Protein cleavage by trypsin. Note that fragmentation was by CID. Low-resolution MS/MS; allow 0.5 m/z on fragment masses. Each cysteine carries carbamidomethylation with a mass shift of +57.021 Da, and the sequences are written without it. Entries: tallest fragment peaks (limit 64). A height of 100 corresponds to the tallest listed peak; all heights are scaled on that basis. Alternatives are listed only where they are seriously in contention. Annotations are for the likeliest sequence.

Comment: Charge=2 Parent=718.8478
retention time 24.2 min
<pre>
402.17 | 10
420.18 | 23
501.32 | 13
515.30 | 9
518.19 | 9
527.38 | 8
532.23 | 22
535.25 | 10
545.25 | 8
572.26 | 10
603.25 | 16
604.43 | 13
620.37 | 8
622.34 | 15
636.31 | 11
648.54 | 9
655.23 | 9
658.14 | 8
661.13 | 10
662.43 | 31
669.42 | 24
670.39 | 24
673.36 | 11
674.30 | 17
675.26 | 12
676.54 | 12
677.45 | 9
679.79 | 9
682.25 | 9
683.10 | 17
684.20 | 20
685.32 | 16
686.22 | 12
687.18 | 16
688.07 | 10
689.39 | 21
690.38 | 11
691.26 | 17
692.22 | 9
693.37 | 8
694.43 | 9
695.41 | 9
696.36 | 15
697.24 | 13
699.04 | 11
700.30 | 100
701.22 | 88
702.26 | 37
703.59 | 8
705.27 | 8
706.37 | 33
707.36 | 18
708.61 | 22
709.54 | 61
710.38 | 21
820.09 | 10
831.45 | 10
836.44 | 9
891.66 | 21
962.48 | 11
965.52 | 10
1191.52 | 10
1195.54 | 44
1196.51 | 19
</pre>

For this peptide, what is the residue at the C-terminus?
Lysine (K)

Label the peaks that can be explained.
y6	636.31
y12++	662.43
y7-H2O	689.39
y7-H2O isotope	690.38
parent-H2O++	709.54
y8	836.44
y9	965.52
b11	1191.52
y11	1195.54
y11 isotope	1196.51

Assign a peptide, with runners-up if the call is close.
IKDDEEAGFGEVK [99%]